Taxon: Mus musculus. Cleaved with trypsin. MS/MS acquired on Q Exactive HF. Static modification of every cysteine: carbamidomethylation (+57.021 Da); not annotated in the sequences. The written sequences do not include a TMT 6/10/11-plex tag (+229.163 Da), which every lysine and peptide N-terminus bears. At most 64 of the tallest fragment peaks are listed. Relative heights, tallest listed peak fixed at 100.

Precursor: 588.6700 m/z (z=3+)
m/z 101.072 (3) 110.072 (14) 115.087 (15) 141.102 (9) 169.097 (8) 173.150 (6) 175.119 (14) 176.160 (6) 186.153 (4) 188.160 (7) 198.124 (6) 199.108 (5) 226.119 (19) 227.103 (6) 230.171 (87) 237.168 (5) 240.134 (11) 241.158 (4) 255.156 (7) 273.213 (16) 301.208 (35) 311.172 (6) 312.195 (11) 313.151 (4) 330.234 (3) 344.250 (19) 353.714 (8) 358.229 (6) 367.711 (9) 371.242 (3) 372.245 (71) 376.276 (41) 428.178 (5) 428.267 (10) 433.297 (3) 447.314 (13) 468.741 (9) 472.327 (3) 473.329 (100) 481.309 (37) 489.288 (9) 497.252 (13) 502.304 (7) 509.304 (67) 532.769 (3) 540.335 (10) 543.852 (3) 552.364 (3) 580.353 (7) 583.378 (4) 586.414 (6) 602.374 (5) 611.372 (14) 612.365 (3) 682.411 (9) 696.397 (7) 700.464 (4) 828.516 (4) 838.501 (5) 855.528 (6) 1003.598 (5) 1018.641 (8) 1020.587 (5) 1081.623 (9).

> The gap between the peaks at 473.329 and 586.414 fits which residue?
Taking the difference yields 113.085, in agreement with leucine or isoleucine (L/I), residue mass 113.084.

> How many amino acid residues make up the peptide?
13 amino acid residues.

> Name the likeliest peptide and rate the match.
AAHPQSDGANLPK (99%)

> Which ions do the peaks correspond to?
101.072	imm. Q
110.072	imm. H
198.124	internal-PQ-CO
226.119	internal-PQ
230.171	whole tag
237.168	y2(2+)
255.156	b3(2+)
273.213	a1
301.208	b1
313.151	internal-PQS
344.250	a2
367.711	b5(2+)
372.245	b2
376.276	y1
428.178	internal-PQSD
468.741	b7(2+)
473.329	y2
481.309	a3
497.252	b8(2+)
509.304	b3
532.769	b9(2+)
586.414	y3
700.464	y4
828.516	y6

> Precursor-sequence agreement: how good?
Error in ppm: +8.5 (calculated m/z 588.6650).

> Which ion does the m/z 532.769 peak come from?
m/z 532.769, ion b9(2+), the first 9 residues (AAHPQSDGA), charge 2+.

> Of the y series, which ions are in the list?
y1, y2, y3, y4 and y6.

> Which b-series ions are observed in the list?
b1, b2, b3, b5, b7, b8 and b9.